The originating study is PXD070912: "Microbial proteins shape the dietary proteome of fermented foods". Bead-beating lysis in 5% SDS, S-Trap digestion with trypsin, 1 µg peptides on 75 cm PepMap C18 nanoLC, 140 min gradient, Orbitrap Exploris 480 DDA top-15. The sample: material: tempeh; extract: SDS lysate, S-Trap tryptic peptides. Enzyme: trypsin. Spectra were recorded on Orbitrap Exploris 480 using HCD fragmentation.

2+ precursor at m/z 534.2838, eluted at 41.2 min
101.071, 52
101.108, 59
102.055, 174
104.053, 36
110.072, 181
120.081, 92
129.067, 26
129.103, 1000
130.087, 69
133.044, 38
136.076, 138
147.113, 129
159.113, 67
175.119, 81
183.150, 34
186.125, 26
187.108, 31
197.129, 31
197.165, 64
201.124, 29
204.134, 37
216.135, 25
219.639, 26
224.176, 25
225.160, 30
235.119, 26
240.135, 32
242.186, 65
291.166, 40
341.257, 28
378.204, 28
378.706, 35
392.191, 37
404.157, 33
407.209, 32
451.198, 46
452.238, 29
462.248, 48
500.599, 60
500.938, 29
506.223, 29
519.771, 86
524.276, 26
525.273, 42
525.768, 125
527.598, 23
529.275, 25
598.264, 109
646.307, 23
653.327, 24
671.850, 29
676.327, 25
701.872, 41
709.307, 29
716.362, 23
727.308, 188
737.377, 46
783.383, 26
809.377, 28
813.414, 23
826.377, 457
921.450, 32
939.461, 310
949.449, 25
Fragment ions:
y1 +K: 147.113
y2 +G: 204.134
y3 +S: 291.166
y4 +C[+57.0215]: 451.198
y5 +F: 598.264
y6 +E: 727.308
y7 +V: 826.377
y8 +L: 939.461
b2 +KL: 242.186
b3 +V: 341.257
b8: 921.450
y1-H2O: 129.103
y1-NH3: 130.087
y2-H2O: 186.125
y2-NH3: 187.108
b2-H2O: 224.176
b2-NH3: 225.160
a1: 101.108
parent-H2O(2+): 525.273
parent-NH3(2+): 525.768
immonium E: 102.055
immonium F: 120.081
immonium C(cam): 133.044
ID: KLVEFC[+57.0215]SGK 0.99
Intensity explained: 65%
Neutral mass: 1066.553 Da
Order taken from the database: none